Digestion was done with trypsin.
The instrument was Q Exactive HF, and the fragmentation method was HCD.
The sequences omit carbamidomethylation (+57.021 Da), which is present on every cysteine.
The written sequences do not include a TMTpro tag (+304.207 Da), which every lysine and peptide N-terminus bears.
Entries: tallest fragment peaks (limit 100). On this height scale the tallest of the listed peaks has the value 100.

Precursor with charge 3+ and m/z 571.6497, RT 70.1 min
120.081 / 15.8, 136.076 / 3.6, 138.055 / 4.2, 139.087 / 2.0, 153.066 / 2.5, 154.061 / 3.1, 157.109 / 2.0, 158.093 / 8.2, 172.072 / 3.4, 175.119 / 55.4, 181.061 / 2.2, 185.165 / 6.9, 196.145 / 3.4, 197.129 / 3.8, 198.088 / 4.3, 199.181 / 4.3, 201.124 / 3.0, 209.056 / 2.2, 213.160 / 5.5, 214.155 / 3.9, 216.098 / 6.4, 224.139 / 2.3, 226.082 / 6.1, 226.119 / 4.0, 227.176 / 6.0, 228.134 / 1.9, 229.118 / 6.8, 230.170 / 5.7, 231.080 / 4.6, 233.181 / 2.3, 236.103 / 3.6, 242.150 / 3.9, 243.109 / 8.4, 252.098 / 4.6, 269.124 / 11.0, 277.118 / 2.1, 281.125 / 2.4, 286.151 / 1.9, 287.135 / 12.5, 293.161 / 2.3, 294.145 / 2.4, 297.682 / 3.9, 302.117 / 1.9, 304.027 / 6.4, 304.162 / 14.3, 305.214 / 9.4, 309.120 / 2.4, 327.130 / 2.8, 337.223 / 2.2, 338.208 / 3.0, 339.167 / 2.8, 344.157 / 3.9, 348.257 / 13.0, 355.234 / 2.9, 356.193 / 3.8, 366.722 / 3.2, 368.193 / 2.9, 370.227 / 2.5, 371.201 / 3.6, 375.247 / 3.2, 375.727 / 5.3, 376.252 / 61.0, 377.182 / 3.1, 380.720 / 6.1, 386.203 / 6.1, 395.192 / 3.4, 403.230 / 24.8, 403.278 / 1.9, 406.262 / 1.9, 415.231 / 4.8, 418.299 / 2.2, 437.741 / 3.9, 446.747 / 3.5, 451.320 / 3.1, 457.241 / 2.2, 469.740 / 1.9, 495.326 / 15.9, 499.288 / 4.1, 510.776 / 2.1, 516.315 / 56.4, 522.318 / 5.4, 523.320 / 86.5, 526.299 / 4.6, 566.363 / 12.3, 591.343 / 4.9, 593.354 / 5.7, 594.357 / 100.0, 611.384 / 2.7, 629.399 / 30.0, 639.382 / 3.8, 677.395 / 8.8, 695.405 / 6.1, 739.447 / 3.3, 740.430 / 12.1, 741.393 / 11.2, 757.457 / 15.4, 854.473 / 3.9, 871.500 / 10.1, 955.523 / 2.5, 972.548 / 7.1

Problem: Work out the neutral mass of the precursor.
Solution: Neutral mass: 1711.927 Da; formula: (m/z − 1.00728) × 3.

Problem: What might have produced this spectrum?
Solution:
1. AFAM(ox)TNQILVER, probability 0.99

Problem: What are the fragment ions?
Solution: 120.08 (Imm-F), 157.11 (y1-H2O), 158.09 (y1-NH3), 175.12 (y1), 185.17 (int LV-CO), 198.09 (int TN-H2O), 199.18 (int IL-CO), 201.12 (int VE-CO), 213.16 (int LV), 214.16 (int QI-CO), 216.10 (int TN), 227.18 (int IL), 229.12 (int VE), 242.15 (int QI), 243.11 (int NQ), 286.15 (y2-H2O), 287.14 (y2-NH3), 304.16 (y2), 305.21 (whole tag), 344.16 (int TNQ), 348.26 (a1), 355.23 (int QIL), 356.19 (int NQI), 370.23 (y6-H2O++), 376.25 (b1), 386.20 (y3-NH3), 403.23 (y3), 457.24 (int TNQI), 495.33 (a2), 499.29 (y4-NH3), 516.32 (y4), 523.32 (b2), 566.36 (a3), 594.36 (b3), 611.38 (y5-H2O), 629.40 (y5), 677.40 (b4-CH4SO), 739.45 (y6-H2O), 740.43 (y6-NH3), 741.39 (b4), 757.46 (y6), 854.47 (y7-NH3), 871.50 (y7), 955.52 (y8-NH3), 972.55 (y8)